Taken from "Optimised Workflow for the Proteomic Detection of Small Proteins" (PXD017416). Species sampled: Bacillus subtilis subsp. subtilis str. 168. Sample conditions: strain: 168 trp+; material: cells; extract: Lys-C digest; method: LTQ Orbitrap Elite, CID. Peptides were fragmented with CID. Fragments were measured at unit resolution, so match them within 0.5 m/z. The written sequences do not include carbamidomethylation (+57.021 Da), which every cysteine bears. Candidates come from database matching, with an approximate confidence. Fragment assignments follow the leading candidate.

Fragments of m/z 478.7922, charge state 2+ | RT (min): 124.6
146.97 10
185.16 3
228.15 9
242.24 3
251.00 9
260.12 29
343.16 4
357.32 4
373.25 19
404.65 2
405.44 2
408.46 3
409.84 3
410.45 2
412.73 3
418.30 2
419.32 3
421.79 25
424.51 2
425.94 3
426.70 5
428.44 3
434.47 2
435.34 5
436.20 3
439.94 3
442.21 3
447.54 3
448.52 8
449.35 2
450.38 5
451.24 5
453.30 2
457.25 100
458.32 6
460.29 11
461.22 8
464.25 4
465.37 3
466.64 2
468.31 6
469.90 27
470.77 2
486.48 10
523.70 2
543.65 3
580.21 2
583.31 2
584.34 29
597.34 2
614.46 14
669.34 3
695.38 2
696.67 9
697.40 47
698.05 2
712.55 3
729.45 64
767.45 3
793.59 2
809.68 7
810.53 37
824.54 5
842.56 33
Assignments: 146.97 y1, 228.15 b2, 242.24 y2-H2O, 260.12 y2, 343.16 b3, 373.25 y3, 421.79 y7++, 453.30 b4-H2O, 469.90 precursor-H2O++, 486.48 y4, 584.34 b5, 614.46 y5, 697.40 b6, 729.45 y6, 810.53 b7, 824.54 y7-H2O, 842.56 y7
Proposed peptides:
#1 [Carbamyl]-ALDQLILK (confidence 0.90)
Formula: C43H77N11O13
Error: -0.4 ppm
Matched intensity: 57%
Bond coverage: 7 of 7
From protein: Formate-dependent phosphoribosylglycinamide formyltransferase (purT, P39771)
Location: 377-384
Taxon: Bacillus subtilis
Order taken from the database: none